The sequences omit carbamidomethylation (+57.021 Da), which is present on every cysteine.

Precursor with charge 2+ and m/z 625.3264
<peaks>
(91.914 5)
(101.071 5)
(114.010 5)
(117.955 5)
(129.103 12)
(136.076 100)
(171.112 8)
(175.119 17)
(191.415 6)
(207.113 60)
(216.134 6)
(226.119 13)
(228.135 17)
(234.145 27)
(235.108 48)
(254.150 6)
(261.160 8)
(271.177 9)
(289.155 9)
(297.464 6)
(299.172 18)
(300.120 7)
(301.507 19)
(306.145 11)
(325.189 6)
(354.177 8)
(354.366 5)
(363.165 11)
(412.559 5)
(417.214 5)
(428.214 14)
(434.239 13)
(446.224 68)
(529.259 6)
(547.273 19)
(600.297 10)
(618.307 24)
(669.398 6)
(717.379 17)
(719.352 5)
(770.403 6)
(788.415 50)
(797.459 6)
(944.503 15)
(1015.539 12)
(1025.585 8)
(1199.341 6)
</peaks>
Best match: YAAGVAVATPDSK
How sure: very high
Competing matches: n/a
Modifications: none
Elemental formula: C55H88N14O19
Calculated monoisotopic mass: 1248.6350 Da
Intensity explained: 75%
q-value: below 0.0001
From protein: UDP-N-acetylglucosamine--N-acetylmuramyl-(pentapeptide) pyrophosphoryl-undecaprenol N-acetylglucosamine transferase (murG, A0ABY6I3R8)
Protein's organism: Streptomyces peucetius
Measured neutral mass: 1248.638 Da
Order not fixed by the main ion series: Y1-A2, P10-D11, S12-K13
Annotation:
y2 234.145
y4 446.224
y5 547.273
y6 618.307
y7 717.379
y8 788.415
y10 944.503
y11 1015.539
b2 235.108
b3 306.145
b4 363.165
y1-H2O 129.103
y2-H2O 216.134
y4-H2O 428.214
y5-H2O 529.259
y6-H2O 600.297
y8-H2O 770.403
a2 207.113
internal VA 171.112
internal AGV 228.135
internal AAGV 299.172
internal PDS 300.120
imm. Y 136.076

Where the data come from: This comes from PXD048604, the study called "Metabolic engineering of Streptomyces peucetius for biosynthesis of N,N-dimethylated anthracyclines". This sample is of Streptomyces peucetius subsp. caesius origin. Enzyme used for proteolysis: trypsin. Run on Q Exactive HF, fragmented with HCD.